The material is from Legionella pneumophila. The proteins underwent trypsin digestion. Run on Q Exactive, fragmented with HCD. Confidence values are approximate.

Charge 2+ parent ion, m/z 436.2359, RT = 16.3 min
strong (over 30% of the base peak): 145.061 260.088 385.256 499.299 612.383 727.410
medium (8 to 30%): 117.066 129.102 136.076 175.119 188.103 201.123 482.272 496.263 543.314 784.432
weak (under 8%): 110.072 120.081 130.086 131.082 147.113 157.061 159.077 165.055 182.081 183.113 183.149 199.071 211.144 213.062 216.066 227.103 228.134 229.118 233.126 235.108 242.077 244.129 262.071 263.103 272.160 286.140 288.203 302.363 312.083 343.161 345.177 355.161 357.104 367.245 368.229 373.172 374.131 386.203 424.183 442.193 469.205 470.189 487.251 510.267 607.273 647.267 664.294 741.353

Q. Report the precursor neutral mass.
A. It is 870.457 Da, since (m/z − 1.00728) × 2 gives that value.

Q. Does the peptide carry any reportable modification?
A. No.

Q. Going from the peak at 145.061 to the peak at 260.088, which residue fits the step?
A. A gap of 115.027 fits aspartate (D), residue mass 115.027.

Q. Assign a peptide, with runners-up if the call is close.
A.
  SGDLNPIR (very strong, 99%)

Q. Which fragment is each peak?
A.
  117.066 a2+
  145.061 b2+
  175.119 y1+
  183.149 int. PI-CO
  201.123 int. DL-CO
  211.144 int. PI
  228.134 int. LN
  229.118 int. DL
  242.077 b3-H2O+
  260.088 b3+
  286.140 int. GDL
  288.203 y2+
  343.161 int. DLN
  345.177 a4+
  355.161 b4-H2O+
  367.245 y3-H2O+
  368.229 y3-NH3+
  373.172 b4+
  385.256 y3+
  469.205 b5-H2O+
  470.189 b5-NH3+
  482.272 y4-NH3+
  499.299 y4+
  612.383 y5+
  727.410 y6+
  784.432 y7+

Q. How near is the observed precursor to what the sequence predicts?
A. Theory gives m/z 436.2352; the error is then +1.5 ppm.

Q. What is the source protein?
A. Beta lactamase induction signal transducer AmpG (ampG, Q5ZXD9), residues 416 to 423.

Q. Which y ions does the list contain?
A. y1, y2, y3, y4, y5, y6 and y7.

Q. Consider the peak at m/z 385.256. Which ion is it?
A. m/z 385.256 represents y3+, namely the last 3 residues (PIR), charge 1+.